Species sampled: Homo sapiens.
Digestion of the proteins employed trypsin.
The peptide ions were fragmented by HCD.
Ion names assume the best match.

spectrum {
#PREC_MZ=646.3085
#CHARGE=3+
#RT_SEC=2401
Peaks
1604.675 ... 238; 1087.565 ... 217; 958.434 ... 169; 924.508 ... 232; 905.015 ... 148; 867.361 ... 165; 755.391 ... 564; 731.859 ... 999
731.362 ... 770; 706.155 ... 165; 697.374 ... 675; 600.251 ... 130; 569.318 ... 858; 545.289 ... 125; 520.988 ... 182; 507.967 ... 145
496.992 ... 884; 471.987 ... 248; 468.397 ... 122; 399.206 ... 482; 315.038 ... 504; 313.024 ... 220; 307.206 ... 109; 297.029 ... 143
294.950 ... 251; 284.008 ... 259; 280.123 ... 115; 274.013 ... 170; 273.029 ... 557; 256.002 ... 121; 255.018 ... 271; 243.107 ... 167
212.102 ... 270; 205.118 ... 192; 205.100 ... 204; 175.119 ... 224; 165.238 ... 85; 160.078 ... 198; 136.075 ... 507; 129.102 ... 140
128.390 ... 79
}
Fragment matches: 136.08 immonium Y, 175.12 y1, 205.10 a2, 399.21 y3, 569.32 y5, 697.37 y6, 731.36 y12(2+), 731.86 y12(2+) isotope, 924.51 y8, 1087.57 y9
Candidates, best first: {"MTQNPNYYNLQGISHR picked at isotope +1": "high, 90%"}
Modified residues: none; Elemental formula: C83H126N26O26S; Calculated monoisotopic mass: 1934.9057 Da; Stretches of unproven order: M1-N4, P5-Y7, N9-L10, G12-I13, S14-H15